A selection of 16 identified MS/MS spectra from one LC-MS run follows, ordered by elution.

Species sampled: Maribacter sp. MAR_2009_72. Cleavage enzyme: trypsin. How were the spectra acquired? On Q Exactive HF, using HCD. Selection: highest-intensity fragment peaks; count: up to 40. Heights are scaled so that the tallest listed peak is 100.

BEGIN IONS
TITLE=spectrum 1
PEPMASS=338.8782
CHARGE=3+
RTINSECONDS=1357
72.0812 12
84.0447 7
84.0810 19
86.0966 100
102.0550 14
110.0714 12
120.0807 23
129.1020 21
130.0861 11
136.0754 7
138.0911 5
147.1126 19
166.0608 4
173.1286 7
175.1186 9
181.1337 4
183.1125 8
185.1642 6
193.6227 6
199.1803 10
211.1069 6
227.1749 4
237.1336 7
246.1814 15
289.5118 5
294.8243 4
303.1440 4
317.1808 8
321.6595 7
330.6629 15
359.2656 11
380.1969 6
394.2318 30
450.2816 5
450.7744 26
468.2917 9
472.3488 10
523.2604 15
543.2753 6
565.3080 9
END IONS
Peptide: KSTPELIVK, probability 0.99
Calculated mass: 1013.6121 Da; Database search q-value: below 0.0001; Order taken from the database: K1-T3, P4-E5
Assigned peaks: immonium V 72.0812 | immonium E-H2O 84.0447 | immonium K-NH3 84.0810 | immonium L/I 86.0966 | immonium E 102.0550 | y1-H2O 129.1020 | y1-NH3 130.0861 | y1 147.1126 | y2 246.1814 | b3 317.1808 | y3 359.2656 | y4 472.3488 | b5 543.2753

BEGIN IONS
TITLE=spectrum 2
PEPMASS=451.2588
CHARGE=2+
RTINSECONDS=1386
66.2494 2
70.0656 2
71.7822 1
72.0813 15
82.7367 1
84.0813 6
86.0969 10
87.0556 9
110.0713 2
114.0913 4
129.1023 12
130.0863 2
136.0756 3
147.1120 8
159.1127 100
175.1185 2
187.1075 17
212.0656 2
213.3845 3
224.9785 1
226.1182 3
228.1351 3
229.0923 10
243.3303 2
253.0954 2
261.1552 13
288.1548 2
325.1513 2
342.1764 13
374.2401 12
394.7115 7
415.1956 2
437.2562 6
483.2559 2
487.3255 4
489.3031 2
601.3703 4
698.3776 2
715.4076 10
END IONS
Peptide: SVNNIINK, probability 0.99
Calculated mass: 900.5029 Da; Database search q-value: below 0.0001; Order taken from the database: S1-V2
Assigned peaks: immonium V 72.0813 | immonium K-NH3 84.0813 | immonium L/I 86.0969 | immonium N 87.0556 | y1-H2O 129.1023 | y1-NH3 130.0863 | y1 147.1120 | a2 159.1127 | b2 187.1075 | NI internal 228.1351 | NN internal 229.0923 | y2 261.1552 | NNI internal 342.1764 | y3 374.2401 | b4 415.1956 | y4 487.3255 | y5 601.3703 | y6-NH3 698.3776 | y6 715.4076

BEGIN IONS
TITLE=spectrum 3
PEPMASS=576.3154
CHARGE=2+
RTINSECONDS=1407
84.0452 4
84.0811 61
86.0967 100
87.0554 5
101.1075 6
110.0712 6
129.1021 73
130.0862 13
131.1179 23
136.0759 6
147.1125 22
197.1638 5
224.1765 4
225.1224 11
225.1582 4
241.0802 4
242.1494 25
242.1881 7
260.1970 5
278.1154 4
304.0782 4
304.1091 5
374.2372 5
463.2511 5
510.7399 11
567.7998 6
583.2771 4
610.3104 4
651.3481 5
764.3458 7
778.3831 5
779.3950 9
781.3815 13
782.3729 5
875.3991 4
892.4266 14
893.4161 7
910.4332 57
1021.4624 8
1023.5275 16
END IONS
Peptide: KLMQNYNIK, probability 0.99
Calculated mass: 1150.6169 Da; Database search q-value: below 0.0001; Order taken from the database: N5-Y6
Assigned peaks: immonium Q-NH3 84.0452 | immonium K-NH3 84.0811 | immonium L/I 86.0967 | immonium N 87.0554 | a1 101.1075 | y1-H2O 129.1021 | y1-NH3 130.0862 | immonium Y 136.0759 | y1 147.1125 | b2-H2O 224.1765 | b2-NH3 225.1582 | b2 242.1881 | y2 260.1970 | y3 374.2372 | precursor-NH3++ 567.7998 | y5 651.3481 | b6 778.3831 | y6 779.3950 | b7-NH3 875.3991 | b7 892.4266 | y7-NH3 893.4161 | y7 910.4332 | y8 1023.5275

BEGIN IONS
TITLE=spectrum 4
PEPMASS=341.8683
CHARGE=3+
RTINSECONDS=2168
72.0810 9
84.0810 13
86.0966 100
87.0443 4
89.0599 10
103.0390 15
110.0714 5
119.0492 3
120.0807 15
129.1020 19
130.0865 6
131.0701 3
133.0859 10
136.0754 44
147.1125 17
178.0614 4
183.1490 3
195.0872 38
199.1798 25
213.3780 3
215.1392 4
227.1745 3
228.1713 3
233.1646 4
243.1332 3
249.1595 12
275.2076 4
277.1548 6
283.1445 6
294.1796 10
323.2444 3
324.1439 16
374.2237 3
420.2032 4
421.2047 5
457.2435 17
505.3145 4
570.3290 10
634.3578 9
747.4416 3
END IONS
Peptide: YIIEMVKK, probability 0.99
Calculated mass: 1022.5834 Da; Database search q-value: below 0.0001; Order taken from the database: Y1-I2, M5-V6
Assigned peaks: immonium V 72.0810 | immonium K-NH3 84.0810 | immonium L/I 86.0966 | y1-H2O 129.1020 | y1-NH3 130.0865 | immonium Y 136.0754 | y1 147.1125 | II-CO internal 199.1798 | IE-CO internal 215.1392 | II internal 227.1745 | VK internal 228.1713 | IE internal 243.1332 | a2 249.1595 | y2 275.2076 | b2 277.1548 | y6++ 374.2237 | y4 505.3145 | y5 634.3578 | y6 747.4416

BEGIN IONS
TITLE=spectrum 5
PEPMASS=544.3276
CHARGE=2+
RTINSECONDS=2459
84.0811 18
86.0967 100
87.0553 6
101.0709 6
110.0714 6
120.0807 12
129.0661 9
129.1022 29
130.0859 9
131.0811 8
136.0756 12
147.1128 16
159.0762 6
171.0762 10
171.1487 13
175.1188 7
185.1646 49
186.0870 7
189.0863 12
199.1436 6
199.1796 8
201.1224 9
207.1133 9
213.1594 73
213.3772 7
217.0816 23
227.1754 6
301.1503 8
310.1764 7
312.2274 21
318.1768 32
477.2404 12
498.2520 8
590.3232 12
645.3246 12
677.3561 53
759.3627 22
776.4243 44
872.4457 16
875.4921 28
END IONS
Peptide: VLVVSITSNR, probability 0.99
Calculated mass: 1086.6397 Da; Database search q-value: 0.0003; Order taken from the database: V1-L2, T7-N9
Assigned peaks: immonium L/I 86.0967 | immonium N 87.0553 | TS-H2O internal 171.0762 | VV-CO internal 171.1487 | y1 175.1188 | a2 185.1646 | TS internal 189.0863 | VV internal 199.1436 | SI internal 201.1224 | b2 213.1594 | b3 312.2274 | y4 477.2404 | y5 590.3232 | y6 677.3561 | y7 776.4243 | y8 875.4921
Probably mixed in: TDINFSTYK [z=2] - y1 147.1128 | b2 217.0816 | y2 310.1764 | y4 498.2520 | y5 645.3246 | y6 759.3627 | y7 872.4457

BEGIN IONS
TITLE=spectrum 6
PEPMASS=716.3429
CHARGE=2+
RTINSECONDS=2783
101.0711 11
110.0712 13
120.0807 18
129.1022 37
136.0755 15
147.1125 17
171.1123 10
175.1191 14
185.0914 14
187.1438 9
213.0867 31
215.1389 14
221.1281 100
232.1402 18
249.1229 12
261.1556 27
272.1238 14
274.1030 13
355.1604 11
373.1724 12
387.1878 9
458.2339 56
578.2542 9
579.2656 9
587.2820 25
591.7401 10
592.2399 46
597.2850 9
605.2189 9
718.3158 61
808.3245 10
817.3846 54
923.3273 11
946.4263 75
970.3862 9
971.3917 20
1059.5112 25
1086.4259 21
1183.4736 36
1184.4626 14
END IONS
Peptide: VGDTLEVMEPEGR, probability 0.99
Calculated mass: 1430.6711 Da; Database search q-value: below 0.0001; Order taken from the database: V1-D3, P10-E11
Assigned peaks: a2 129.1022 | y1 175.1191 | TL-CO internal 187.1438 | TL internal 215.1389 | y2 232.1402 | b3 272.1238 | GDT internal 274.1030 | b4-H2O 355.1604 | b4 373.1724 | GDTL internal 387.1878 | y4 458.2339 | y5 587.2820 | b6-H2O 597.2850 | y6 718.3158 | y7 817.3846 | y8 946.4263 | y9 1059.5112

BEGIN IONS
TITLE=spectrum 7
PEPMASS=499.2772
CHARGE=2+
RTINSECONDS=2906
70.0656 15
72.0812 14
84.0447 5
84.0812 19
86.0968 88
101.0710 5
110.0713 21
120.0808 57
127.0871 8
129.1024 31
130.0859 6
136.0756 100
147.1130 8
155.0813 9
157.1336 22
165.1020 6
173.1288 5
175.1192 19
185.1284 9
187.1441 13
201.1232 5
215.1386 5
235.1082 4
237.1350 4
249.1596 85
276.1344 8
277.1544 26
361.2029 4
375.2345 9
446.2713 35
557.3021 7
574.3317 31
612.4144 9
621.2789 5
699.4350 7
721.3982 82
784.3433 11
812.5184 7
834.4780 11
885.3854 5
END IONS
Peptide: YLFQASLR, probability 0.99
Calculated mass: 996.5393 Da; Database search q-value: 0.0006; Order taken from the database: S6-L7
Assigned peaks: immonium Q-NH3 84.0447 | immonium L/I 86.0968 | immonium Q 101.0710 | immonium F 120.0808 | immonium Y 136.0756 | SL-CO internal 173.1288 | y1 175.1192 | SL internal 201.1232 | a2 249.1596 | FQ internal 276.1344 | b2 277.1544 | y6++ 361.2029 | y3 375.2345 | y4 446.2713 | y5-NH3 557.3021 | y5 574.3317 | y6 721.3982 | y7 834.4780

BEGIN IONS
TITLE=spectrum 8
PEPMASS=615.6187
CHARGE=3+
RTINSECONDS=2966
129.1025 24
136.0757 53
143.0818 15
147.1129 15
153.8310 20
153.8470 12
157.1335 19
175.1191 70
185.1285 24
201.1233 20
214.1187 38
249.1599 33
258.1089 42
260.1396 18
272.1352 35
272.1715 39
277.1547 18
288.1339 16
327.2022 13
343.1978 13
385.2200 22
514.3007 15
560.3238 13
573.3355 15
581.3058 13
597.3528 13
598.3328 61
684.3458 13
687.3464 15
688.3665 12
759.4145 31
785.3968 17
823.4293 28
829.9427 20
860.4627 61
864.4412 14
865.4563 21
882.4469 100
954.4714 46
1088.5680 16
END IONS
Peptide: TWSTQNNMPTAQFYR, probability 0.90
Calculated mass: 1843.8312 Da; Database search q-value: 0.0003; Order taken from the database: T1-W2, S3-M8, A11-Y14
Assigned peaks: immonium Y 136.0757 | y1 175.1191 | a2 260.1396 | b2 288.1339 | y5 684.3458 | y6 785.3968 | y7-H2O 864.4412 | y7 882.4469

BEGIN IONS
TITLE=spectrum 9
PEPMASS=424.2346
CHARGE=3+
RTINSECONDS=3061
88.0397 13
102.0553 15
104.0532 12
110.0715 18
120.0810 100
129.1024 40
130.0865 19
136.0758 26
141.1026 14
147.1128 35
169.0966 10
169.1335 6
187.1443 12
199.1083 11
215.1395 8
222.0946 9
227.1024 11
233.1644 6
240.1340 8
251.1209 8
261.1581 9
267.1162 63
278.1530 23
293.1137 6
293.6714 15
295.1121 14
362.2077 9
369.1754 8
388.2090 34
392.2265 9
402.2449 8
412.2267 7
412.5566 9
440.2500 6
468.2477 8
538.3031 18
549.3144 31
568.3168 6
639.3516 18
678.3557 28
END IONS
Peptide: QKEVFTIFMK, probability 0.90
Calculated mass: 1269.6791 Da; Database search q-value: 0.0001; Order taken from the database: Q1-F5, I7-F8
Assigned peaks: immonium E 102.0553 | immonium M 104.0532 | b2-H2O++ 120.0810 | y1-H2O 129.1024 | y1-NH3 130.0865 | y1 147.1128 | b2-NH3 240.1340 | y2 278.1530 | FTI internal 362.2077 | b3-NH3 369.1754 | b4-NH3 468.2477 | y4 538.3031 | y5 639.3516

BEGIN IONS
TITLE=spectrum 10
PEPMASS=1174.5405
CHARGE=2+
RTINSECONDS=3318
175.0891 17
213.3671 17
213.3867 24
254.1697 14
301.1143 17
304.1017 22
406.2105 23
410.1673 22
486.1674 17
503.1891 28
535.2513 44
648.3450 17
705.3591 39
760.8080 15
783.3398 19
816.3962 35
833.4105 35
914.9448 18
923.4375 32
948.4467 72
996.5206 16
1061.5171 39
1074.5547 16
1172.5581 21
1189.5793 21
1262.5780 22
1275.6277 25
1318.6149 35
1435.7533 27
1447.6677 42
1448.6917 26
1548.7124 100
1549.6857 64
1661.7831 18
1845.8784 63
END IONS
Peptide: AMADNPSLTEEQIDQGIEMQK, probability 0.99
Calculated mass: 2347.0672 Da; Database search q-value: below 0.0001; Order taken from the database: A1-N5, P6-S7, M19-K21
Assigned peaks: a2 175.0891 | ADN internal 301.1143 | y3 406.2105 | b5-NH3 486.1674 | b5 503.1891 | y4 535.2513 | y5 648.3450 | y6 705.3591 | b8-NH3 783.3398 | y7-NH3 816.3962 | y7 833.4105 | y16-NH3++ 914.9448 | y16++ 923.4375 | y8 948.4467 | y9 1061.5171 | y10-NH3 1172.5581 | y10 1189.5793 | y11 1318.6149 | y12 1447.6677 | y13 1548.7124 | y14 1661.7831 | y16 1845.8784

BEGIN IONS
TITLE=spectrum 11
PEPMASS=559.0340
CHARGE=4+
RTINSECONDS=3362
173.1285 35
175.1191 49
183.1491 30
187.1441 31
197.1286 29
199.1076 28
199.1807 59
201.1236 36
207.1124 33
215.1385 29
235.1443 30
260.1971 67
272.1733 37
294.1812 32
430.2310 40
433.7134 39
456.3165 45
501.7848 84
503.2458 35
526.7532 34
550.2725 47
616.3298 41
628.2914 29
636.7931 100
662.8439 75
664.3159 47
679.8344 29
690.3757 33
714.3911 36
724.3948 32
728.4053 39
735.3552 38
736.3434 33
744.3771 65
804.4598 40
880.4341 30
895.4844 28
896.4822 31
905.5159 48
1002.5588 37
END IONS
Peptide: RASVNSHNWYGLLANFNNR, probability 0.90
Calculated mass: 2232.0937 Da; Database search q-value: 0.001; Order taken from the database: R1-N8, Y10-G11, F16-N18
Assigned peaks: y1 175.1191 | b8++ 433.7134 | b9++ 526.7532 | y4 550.2725 | b11-NH3++ 628.2914 | b11++ 636.7931 | y5 664.3159 | y6 735.3552

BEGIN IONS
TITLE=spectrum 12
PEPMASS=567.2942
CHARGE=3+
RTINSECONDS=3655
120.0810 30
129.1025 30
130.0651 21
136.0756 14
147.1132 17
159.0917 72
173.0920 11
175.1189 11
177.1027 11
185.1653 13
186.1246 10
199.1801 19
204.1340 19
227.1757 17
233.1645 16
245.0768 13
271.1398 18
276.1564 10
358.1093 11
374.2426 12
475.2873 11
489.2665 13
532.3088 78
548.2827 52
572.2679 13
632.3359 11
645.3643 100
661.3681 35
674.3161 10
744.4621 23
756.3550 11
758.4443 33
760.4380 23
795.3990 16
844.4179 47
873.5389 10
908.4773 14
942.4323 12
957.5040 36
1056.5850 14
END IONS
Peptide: ATGNLDPSWLGVNVEK, probability 0.99
Calculated mass: 1698.8577 Da; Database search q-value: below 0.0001; Order taken from the database: A1-T2, G3-D6, P7-S8, G11-V12, N13-V14
Assigned peaks: y1-H2O 129.1025 | y1 147.1132 | immonium W 159.0917 | b2 173.0920 | GVN internal 271.1398 | y2 276.1564 | y4 489.2665 | b6 572.2679 | y6 645.3643 | b8 756.3550 | y7 758.4443 | b9 942.4323
Probably mixed in: GFDKPEIGIVLGTGLGK [z=3] - y2 204.1340 | y4 374.2426 | y5 475.2873 | y6 532.3088 | b6 674.3161 | y8 744.4621 | b8 844.4179 | b9 957.5040

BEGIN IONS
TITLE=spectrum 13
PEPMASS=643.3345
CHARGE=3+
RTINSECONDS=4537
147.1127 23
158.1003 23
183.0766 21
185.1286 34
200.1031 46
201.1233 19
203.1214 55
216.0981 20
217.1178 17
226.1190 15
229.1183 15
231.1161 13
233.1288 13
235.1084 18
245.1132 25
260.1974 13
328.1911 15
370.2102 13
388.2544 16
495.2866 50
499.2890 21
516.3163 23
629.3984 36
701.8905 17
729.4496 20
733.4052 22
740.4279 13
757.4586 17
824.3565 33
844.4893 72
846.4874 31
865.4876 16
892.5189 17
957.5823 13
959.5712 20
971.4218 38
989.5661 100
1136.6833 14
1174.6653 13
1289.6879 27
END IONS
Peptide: NKFGFDDFLSQIQQIK, probability 0.99
Calculated mass: 1926.9840 Da; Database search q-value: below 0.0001; Order taken from the database: N1-D7
Assigned peaks: y1 147.1127 | b2-NH3 226.1190 | y2 260.1974 | QIQ internal 370.2102 | y3 388.2544 | y4-NH3 499.2890 | y4 516.3163 | y5 629.3984 | y6-NH3 740.4279 | y6 757.4586 | b7 824.3565 | y7 844.4893 | y8 957.5823 | b8 971.4218
Probably mixed in: AQIDVIDSQLIEMLGKR [z=3] - b2 200.1031 | y6 733.4052 | y7 846.4874 | y8 959.5712 | y10 1174.6653 | y11 1289.6879

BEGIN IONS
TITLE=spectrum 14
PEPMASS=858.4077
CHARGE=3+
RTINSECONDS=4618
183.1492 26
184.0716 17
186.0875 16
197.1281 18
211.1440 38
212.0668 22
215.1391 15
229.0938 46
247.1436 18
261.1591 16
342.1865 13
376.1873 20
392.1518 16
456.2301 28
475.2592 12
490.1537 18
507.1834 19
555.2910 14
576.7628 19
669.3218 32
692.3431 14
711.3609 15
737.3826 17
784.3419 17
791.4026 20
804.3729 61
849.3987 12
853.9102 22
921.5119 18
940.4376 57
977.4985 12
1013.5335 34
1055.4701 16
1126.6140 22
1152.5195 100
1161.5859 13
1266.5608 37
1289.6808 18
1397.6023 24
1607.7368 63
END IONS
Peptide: NNYDLFVVPLMNPDGVDNGHWR via the M+1 peak, probability 0.90
Calculated mass: 2571.1965 Da; Order taken from the database: Y3-D4, L5-V7, P9-L10, G15-V16, N18-R22
Assigned peaks: PL-CO internal 183.1492 | VP internal 197.1281 | PL internal 211.1440 | b2-NH3 212.0668 | b2 229.0938 | FV internal 247.1436 | LF internal 261.1591 | PLM internal 342.1865 | DLF internal 376.1873 | PLMN internal 456.2301 | b4-NH3 490.1537 | b4 507.1834 | y10++ 576.7628 | y5 669.3218 | y6 784.3419 | y14++ 804.3729 | y15++ 853.9102 | y8 940.4376 | y9 1055.4701 | y10 1152.5195 | y11 1266.5608 | y12 1397.6023 | y14 1607.7368

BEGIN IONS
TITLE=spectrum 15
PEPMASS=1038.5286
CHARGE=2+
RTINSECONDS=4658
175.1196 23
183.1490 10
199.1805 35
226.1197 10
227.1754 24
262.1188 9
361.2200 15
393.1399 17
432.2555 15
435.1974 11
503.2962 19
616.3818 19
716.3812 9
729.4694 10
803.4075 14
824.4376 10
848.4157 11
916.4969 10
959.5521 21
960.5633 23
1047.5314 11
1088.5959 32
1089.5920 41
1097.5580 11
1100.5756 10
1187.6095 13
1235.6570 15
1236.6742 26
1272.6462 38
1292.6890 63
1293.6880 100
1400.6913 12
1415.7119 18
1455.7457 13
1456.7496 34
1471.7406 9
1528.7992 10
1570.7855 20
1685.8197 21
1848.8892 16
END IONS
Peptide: FNSAQIDLSYLFSTSQVR, probability 0.90
Calculated mass: 2075.0324 Da; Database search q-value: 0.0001; Order taken from the database: F1-N2, S3-Q5, D7-L8, Y10-L11, F12-V17
Assigned peaks: y1 175.1196 | b2 262.1188 | y7 824.4376 | y9 1100.5756 | y10 1187.6095 | y12 1415.7119 | y13 1528.7992

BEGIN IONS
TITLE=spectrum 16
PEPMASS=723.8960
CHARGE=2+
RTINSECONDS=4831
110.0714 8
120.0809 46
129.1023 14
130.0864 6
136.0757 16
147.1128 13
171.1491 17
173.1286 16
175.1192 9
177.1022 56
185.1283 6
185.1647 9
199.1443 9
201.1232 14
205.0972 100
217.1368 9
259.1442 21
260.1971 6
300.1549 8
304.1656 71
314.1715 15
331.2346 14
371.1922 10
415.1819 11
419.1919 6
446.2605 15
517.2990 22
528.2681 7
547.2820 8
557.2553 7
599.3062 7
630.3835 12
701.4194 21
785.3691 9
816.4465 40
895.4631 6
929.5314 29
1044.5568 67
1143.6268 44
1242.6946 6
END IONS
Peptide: GFVVDIDALADALK, probability 0.99
Calculated mass: 1445.7766 Da; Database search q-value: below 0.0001; Order taken from the database: G1-F2
Assigned peaks: immonium F 120.0809 | y1-H2O 129.1023 | y1-NH3 130.0864 | y1 147.1128 | VV-CO internal 171.1491 | a2 177.1022 | AL internal 185.1283 | VV internal 199.1443 | b2 205.0972 | y2 260.1971 | IDA internal 300.1549 | b3 304.1656 | VVD internal 314.1715 | y3 331.2346 | DALA internal 371.1922 | DIDA internal 415.1819 | y4 446.2605 | y5 517.2990 | y6 630.3835 | y7 701.4194 | y8 816.4465 | y9 929.5314 | y10 1044.5568 | y11 1143.6268 | y12 1242.6946